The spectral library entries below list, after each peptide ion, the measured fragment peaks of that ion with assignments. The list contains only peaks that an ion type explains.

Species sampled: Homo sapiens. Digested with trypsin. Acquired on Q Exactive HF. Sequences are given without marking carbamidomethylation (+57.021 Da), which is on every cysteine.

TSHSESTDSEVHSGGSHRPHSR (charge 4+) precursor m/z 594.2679
171.077 4 b2-H2O
175.119 7 y1
189.087 18 b2
199.072 4 SE-H2O internal
217.082 20 SE internal
225.099 18 SH internal
237.135 4 VH internal
286.103 3 SES-H2O internal
304.115 5 SES internal
308.136 15 b3-H2O
326.146 20 b3
405.535 51 y11 3+
413.179 8 b4
438.557 23 y12 3+
495.753 24 y9 2+
510.583 25 y14 3+
522.196 4 b10-H2O 2+
524.208 5 b5-H2O
530.262 3 y10-H2O 2+
530.759 8 y10-NH3 2+
539.269 91 y10 2+
542.221 7 b5
547.250 87 y20 4+
547.500 100 y20 4+ isotope
548.929 4 y15 3+
569.007 17 y21 4+
569.258 18 y21 4+ isotope
582.605 8 y16 3+
589.767 30 precursor-H2O 4+
590.017 34 precursor-NH3 4+
590.269 32 precursor-NH3 4+ isotope
607.798 95 y11 2+
611.618 18 y17 3+
611.952 22 y17 3+ isotope
629.254 3 b6
654.632 12 y18 3+
657.336 26 y12 2+
683.644 33 y19 3+
721.854 9 y13 2+
729.331 11 y20 3+
765.370 16 y14 2+
822.883 16 y15 2+
827.317 4 b8-H2O
845.328 14 b8
873.402 10 y16 2+
907.918 3 y17-H2O 2+
914.350 5 b9-H2O
916.925 23 y17 2+
932.363 6 b9
1024.956 4 y19 2+
1043.392 11 b10-H2O
1061.402 17 b10
1142.453 3 b11-H2O
1160.477 12 b11
Posterior probability: 99%

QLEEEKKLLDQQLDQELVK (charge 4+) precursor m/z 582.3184
214.154 16 a2
224.139 6 b2-H2O
225.123 17 b2-NH3
242.150 12 b2
246.181 15 y2
353.182 6 b3-H2O
354.166 9 b3-NH3
359.266 9 y3
373.134 17 DQE internal
477.769 6 y8-H2O 2+
486.218 25 LDQE internal
488.308 13 y4
547.318 8 b9-H2O 2+
547.813 7 b9-NH3 2+
599.344 16 y5-NH3
604.831 18 b10-H2O 2+
605.331 25 b10-H2O 2+ isotope
613.833 14 b10 2+
616.367 23 y5
668.860 18 b11-H2O 2+
677.867 30 b11 2+
714.365 8 y6-NH3
731.393 100 y6
732.886 16 b12-H2O 2+
844.478 45 y7
955.513 7 y8-NH3
Posterior probability: 99%

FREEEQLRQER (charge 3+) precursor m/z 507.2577
112.087 24 R-NH3 immonium
120.081 100 F immonium
158.092 16 y1-NH3
175.118 94 y1
240.096 6 EQ-H2O internal
258.107 4 EQ internal
286.150 10 y2-H2O
287.150 37 b2-NH3
346.153 5 b5 2+
351.205 6 y5 2+
405.223 5 a3
406.722 4 y6-NH3 2+
410.184 4 b6 2+
414.210 3 y3-H2O
415.191 8 y3-NH3
415.238 26 y6 2+
432.219 42 y3
433.216 15 b3
458.236 5 y10 3+
479.756 25 y7 2+
501.250 5 precursor-H2O 3+
501.583 40 precursor-NH3 3+
534.264 12 a4
544.279 22 y8 2+
562.259 34 b4
571.293 39 y4-NH3
599.795 13 b9-H2O 2+
608.798 62 b9 2+
663.305 12 a5
673.326 32 b10 2+
678.333 22 y10-NH3 2+
684.378 22 y5-NH3
691.302 48 b5
791.361 4 a6
812.437 7 y6-NH3
819.359 26 b6
932.442 5 b7
Posterior probability: 99%